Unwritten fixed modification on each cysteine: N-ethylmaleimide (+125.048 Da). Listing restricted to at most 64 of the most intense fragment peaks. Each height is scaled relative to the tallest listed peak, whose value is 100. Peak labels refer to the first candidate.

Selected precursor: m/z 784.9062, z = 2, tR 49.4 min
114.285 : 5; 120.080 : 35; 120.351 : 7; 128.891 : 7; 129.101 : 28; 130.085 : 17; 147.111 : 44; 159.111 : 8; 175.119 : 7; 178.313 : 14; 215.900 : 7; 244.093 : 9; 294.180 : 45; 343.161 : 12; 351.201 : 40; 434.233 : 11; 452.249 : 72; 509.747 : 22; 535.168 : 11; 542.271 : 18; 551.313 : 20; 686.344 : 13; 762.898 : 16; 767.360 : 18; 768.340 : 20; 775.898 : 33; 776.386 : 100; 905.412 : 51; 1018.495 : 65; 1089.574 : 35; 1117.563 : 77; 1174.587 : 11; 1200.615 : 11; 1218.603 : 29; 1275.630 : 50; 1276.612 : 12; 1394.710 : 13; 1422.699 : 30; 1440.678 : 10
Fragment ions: y1+ +K (147.111) | y2+ +F (294.180) | y3+ +G (351.201) | y4+ +T (452.249) | y5+ +V (551.313) | b8+ (905.412) | b9+ +L (1018.495) | b9++ (509.747) | b10+ +V (1117.563) | b11+ +T (1218.603) | b12+ +G (1275.630) | b13+ +F (1422.699) | y1-H2O+ (129.101) | y1-NH3+ (130.085) | y4-H2O+ (434.233) | y13-H2O+ (1394.710) | b11-H2O+ (1200.615) | p-H2O++ (775.898) | p-NH3++ (776.386) | internal QD (244.093) | Imm-F (120.080)
Candidates, best first: {"RFAGTQDELVTGFK": "90%"}
Elemental formula: C70H109N19O22 | Monoisotopic mass: 1567.7995 Da | Share of listed intensity explained: 78% | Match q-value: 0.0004 | Neutral mass: 1567.798 Da | Order not shown by the fragments: R1-E8

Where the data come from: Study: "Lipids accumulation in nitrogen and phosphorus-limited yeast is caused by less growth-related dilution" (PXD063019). The study covers Yarrowia lipolytica and Rhodotorula toruloides. Conditions of this sample: strain: IFO0880; material: cells; method: label-free data-dependent acquisition, Orbitrap Fusion Lumos. Proteins were digested with trypsin. Peptides were fragmented with HCD.